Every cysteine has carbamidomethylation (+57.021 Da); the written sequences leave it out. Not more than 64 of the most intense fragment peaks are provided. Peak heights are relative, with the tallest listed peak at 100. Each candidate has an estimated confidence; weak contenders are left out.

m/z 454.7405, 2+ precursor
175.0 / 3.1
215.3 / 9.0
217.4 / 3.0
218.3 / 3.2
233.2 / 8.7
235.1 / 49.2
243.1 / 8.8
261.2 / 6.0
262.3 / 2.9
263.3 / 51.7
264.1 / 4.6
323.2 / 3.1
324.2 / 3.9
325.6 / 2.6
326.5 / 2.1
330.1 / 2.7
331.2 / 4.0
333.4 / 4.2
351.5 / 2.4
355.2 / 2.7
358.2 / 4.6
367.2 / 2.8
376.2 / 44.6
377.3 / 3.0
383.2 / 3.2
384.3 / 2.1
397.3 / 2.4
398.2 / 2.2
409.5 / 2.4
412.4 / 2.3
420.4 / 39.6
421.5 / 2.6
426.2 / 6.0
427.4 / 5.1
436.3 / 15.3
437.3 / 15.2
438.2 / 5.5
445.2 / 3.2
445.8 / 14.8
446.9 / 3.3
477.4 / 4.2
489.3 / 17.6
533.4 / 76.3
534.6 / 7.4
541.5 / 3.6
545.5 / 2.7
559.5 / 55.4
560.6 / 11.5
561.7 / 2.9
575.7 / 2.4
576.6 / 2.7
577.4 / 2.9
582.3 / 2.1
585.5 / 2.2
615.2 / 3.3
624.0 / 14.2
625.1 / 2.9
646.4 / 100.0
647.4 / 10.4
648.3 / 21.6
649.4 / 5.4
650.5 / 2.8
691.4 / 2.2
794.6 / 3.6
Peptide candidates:
1. DFLLSDAK 0.99
Calculated mass: 907.4651 Da
Backbone bonds with an ion: 4 of 7
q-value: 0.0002
Protein: 3-hydroxyacyl-CoA dehydrogenase (MXAN_5136, Q1D233)
Residues: 678-685
Species: Myxococcus xanthus
Measured neutral mass: 907.466 Da
Peak annotations: 646.4: y6 | 533.4: y5 | 263.3: b2 | 235.1: a2 | 376.2: b3 | 420.4: y4 | 489.3: b4 | 445.8: p-H2O 2+ | 647.4: y6 iso1 | 358.2: b3-H2O | 218.3: y2 | 377.3: b3 iso1 | 421.5: y4 iso1 | 691.4: b6

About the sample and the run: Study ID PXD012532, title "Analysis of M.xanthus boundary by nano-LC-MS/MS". The sample comes from Myxococcus xanthus DK 1622. Proteolysis was carried out with trypsin. Tandem mass spectra were obtained on LTQ Orbitrap Velos by means of CID fragmentation. Fragment tolerance: 0.5 m/z.